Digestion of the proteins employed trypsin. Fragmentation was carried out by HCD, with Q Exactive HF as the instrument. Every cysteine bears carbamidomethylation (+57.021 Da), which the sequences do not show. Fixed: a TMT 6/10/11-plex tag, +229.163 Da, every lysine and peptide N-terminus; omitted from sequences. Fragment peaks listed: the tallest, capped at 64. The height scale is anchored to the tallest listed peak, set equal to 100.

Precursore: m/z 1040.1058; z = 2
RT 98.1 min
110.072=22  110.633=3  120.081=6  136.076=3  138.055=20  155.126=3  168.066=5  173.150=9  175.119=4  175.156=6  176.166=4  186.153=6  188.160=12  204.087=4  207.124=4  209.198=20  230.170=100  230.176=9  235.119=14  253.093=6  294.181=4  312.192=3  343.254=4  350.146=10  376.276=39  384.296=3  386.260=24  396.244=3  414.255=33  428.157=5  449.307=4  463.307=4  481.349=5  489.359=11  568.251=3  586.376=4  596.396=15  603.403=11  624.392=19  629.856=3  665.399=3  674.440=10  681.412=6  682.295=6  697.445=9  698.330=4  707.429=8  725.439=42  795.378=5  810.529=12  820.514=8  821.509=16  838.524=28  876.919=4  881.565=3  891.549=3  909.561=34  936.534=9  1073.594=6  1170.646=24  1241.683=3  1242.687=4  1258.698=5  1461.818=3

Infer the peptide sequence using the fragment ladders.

The precursor ion (m/z 1040.1058, charge 2+) has a neutral mass of 2078.197 Da.

Stepping through the y ions from the C-terminus, beginning from water plus a proton (19.018):
y1 376.276: +357.258 = K(+229.16)
y2 489.359: +113.083 = L/I
y3 603.403: +114.044 = N
y4 674.440: +71.037 = A
y5 821.509: +147.069 = F
y6 936.534: +115.025 = D
y7 1073.594: +137.060 = H
y8 1170.646: +97.052 = P
y9 1241.683: +71.037 = A
Interval from the last y ion to the full peptide (MH+): 837.52 = an unresolved gap

b ladder as read from the N-terminus, with a proton (1.007) as the base:
b2 414.255: +413.248 = a gap, perhaps P + S, after taking off the terminal +229.16
b4 624.392: +210.137 = a gap, perhaps L/I + P
b5 725.439: +101.047 = T
b6 838.524: +113.085 = L/I
b7 909.561: +71.037 = A
b 1258.698: +349.137 = a gap, perhaps W + Y

Combined: <413.248><210.137>TLAPHDFANLK. These steps give only the mass of each gap. L = Leu or Ile.

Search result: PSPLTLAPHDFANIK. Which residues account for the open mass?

413.248: [TMT6plex]-PS, 413.248 by calculation
210.137: PL, 210.137 by calculation
The whole peptide comes to 2078.193 Da, against 2078.197 measured.

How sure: confident, 99%
Identified fragments:
376.276 y1 +K
489.359 y2 +I
603.403 y3 +N
674.440 y4 +A
821.509 y5 +F
936.534 y6 +D
1073.594 y7 +H
1170.646 y8 +P
1241.683 y9 +A
414.255 b2 +PS
624.392 b4 +PL
725.439 b5 +T
838.524 b6 +L
909.561 b7 +A
1258.698 b10 +PHD
629.856 b10++
586.376 y3-NH3
396.244 b2-H2O
707.429 b5-H2O
820.514 b6-H2O
891.549 b7-H2O
386.260 a2
596.396 a4
697.445 a5
810.529 a6
881.565 a7
207.124 internal PH-CO
235.119 internal PH
253.093 internal HD
294.181 internal PLT-H2O
312.192 internal PLT
350.146 internal PHD
568.251 internal PHDFA
682.295 internal PHDFAN
110.072 imm(H)
120.081 imm(F)
230.170 whole tag
1242.687 y9 13C